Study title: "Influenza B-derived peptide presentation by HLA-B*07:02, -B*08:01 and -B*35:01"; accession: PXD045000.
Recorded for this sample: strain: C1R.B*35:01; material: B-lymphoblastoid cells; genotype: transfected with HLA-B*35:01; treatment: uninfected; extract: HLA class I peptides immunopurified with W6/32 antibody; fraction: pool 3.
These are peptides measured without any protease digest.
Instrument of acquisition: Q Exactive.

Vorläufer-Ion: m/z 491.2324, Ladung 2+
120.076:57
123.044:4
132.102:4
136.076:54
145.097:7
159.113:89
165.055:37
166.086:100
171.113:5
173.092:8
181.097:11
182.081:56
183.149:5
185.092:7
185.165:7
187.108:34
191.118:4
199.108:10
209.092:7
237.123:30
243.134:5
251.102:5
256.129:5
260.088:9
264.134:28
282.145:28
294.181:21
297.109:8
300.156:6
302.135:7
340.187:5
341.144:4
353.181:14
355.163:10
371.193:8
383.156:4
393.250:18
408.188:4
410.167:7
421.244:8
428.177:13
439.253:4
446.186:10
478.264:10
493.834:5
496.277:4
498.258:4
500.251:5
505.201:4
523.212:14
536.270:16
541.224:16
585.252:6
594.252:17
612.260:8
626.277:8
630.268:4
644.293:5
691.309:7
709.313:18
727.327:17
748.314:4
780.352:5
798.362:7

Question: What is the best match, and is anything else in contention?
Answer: SVDGSPTTAF
ID confidence: almost certain

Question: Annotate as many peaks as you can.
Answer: 166.086: y1; 237.123: y2; 536.270: y5; 187.108: b2; 302.135: b3; 446.186: b5; 644.293: b7; 341.144: b4-H2O; 428.177: b5-H2O; 626.277: b7-H2O; 727.327: b8-H2O; 798.362: b9-H2O; 159.113: a2; 260.088: int(DGS); 282.145: int(PTT-H2O); 300.156: int(PTT); 371.193: int(PTTA)

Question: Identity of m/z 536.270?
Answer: You are looking at y5 at m/z 536.270, which corresponds to the last 5 residues (PTTAF), charge 1+.

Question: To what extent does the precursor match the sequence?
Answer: We calculate m/z 491.2298, so the error is +5.2 ppm.

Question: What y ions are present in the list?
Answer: y1, y2 and y5.

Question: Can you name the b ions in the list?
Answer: b2, b3, b5 and b7.